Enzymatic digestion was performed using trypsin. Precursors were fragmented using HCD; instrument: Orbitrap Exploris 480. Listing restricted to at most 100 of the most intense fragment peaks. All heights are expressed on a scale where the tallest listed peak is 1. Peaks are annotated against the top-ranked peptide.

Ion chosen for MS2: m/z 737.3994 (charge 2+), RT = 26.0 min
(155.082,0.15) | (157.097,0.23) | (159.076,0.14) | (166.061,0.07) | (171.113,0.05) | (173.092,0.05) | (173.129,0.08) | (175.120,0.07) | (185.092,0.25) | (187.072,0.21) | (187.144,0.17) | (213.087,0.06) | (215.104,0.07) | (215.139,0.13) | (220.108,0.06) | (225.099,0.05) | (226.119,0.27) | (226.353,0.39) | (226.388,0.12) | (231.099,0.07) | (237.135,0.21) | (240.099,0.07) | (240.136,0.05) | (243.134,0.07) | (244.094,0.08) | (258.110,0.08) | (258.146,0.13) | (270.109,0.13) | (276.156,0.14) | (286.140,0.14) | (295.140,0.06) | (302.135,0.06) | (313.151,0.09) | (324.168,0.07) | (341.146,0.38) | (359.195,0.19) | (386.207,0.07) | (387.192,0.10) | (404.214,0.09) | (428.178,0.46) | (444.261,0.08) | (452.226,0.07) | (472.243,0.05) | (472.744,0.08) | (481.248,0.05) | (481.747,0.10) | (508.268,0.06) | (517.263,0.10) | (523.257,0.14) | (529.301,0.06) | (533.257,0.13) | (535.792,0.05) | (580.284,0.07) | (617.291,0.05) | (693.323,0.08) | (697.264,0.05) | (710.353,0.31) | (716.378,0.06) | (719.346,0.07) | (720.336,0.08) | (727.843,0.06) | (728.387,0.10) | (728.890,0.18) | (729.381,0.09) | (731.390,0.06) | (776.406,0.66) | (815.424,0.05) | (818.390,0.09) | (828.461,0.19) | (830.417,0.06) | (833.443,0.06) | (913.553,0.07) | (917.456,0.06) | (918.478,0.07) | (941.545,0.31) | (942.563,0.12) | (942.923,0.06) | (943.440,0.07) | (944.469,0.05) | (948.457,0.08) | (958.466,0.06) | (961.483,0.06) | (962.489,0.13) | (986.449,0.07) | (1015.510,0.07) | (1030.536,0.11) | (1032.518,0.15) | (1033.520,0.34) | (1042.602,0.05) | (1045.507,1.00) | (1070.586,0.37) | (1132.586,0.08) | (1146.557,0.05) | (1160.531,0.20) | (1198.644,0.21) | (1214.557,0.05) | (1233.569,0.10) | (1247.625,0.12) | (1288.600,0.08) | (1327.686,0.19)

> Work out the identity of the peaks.
  173.129 a2
  258.146 y2-18
  276.156 y2
  386.207 y3-18
  387.192 y3-17
  404.214 y3
  444.261 b4
  533.257 y4
  535.792 b10^2
  728.387 precursor-18^2
  728.890 precursor-17^2
  828.461 b8
  913.553 a9
  941.545 b9
  1030.536 y9
  1070.586 b10
  1198.644 b11
  1327.686 b12

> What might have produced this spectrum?
SLSRPSSLIEQEK - firm, 99%
Likely interfering peptide: SPQDPGDPVQYNR, charge 2, m/z 736.84; its peaks: y1 175.120, b2 185.092, b3 313.151, b4 428.178, y3 452.226, y4 580.284, y6 776.406, y8 948.457, y9 1045.507, y10 1160.531, y11 1288.600